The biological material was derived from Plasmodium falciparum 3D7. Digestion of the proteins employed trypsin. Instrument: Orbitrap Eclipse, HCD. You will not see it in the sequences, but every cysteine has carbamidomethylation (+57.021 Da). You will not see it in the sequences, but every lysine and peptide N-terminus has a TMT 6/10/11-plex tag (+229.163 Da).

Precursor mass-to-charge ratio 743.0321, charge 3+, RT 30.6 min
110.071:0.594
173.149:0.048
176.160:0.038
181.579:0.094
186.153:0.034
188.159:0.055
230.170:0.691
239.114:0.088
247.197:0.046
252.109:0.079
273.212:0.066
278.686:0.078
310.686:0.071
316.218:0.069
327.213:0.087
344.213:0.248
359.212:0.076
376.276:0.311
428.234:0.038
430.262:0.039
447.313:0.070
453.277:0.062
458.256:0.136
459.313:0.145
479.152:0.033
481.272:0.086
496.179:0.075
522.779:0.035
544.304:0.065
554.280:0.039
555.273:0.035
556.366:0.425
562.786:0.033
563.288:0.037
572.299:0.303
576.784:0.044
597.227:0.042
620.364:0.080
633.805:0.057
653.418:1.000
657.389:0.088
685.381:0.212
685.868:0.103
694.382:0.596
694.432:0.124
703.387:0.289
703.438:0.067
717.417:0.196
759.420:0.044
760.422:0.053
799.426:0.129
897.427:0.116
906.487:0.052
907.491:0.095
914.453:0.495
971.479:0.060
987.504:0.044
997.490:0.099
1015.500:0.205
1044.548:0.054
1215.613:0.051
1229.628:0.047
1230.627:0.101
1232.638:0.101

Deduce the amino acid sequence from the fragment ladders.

Since the precursor at m/z 743.0321 has charge 3+, its neutral mass is 2226.074 Da.

y series, read from the C-terminus, beginning at water plus a proton (19.018):
y1 376.276: +357.258 = K(+229.16)
y3 620.364: +244.088 = a gap that could be D + E, or M(+15.99) + P
y4 717.417: +97.053 = P
Gap between the last y ion and the whole peptide (MH+): 1509.66 = an unread stretch

b ladder as read from the N-terminus, with a proton (1.007) as the base:
b1 344.213: +343.206 = N with the terminal +229.16
b2 458.256: +114.043 = N
b3 572.299: +114.043 = N
b4 685.381: +113.082 = L/I
b5 799.426: +114.045 = N
b6 914.453: +115.027 = D
b7 1015.500: +101.047 = T

Across the two ladders, b 1015.500 to the complement of y 717.417: 495.17 = an unread stretch

What the steps support is NNNLNDT(495.17 Da)P(244.088 Da)K; they leave the rest open. L is written for L/I.

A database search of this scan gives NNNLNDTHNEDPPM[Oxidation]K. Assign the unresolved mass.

Gap 495.17 -> HNED (495.171)
Gap 244.088 -> PM[Oxidation] (244.088)
Whole peptide: calculated 2226.074 Da, measured 2226.074.

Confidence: firm
Identified fragments:
653.42: y4-CH4SO
230.17: intact tag
110.07: imm H
914.45: b6
556.37: y3-CH4SO
376.28: y1
572.30: b3
344.21: b1
685.38: b4
1015.50: b7
717.42: y4
459.31: y2-CH4SO
458.26: b2
799.43: b5
897.43: b6-NH3
997.49: b7-H2O
657.39: a4
327.21: y4-CH4SO^2
620.36: y3
278.69: y3-CH4SO^2
359.21: y4^2
496.18: int HNED
310.69: y3^2
316.22: a1
544.30: a3
633.81: b9^2
576.78: b8^2
987.50: a7
430.26: a2
555.27: b3-NH3